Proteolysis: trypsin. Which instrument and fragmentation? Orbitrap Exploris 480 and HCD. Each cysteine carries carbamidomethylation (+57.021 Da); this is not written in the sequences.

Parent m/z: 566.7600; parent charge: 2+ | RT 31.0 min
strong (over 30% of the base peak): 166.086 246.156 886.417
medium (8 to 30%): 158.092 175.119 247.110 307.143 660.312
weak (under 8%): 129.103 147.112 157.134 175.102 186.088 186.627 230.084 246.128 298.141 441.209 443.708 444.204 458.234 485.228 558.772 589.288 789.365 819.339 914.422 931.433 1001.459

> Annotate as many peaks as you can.
246.156 -> y2; 175.119 -> y1; 660.312 -> y6; 158.092 -> y1-NH3; 247.110 -> b2; 458.234 -> y4; 443.708 -> y8^2; 441.209 -> y4-NH3; 298.141 -> int(PEA)

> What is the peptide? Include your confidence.
VM(+15.99)PEAMPDAR
Est. probability: 99%
Close rivals: nothing close

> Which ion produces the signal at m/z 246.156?
Peak at m/z 246.156, assigned y2: the last 2 residues (AR), charge 1+.

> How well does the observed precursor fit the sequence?
Calculated m/z: 566.7599; error: +0.2 ppm.

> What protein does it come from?
O-Sialoglycoprotein endopeptidase (yeaZ, Q1LNJ8), residues 218 to 227.

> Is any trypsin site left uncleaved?
No.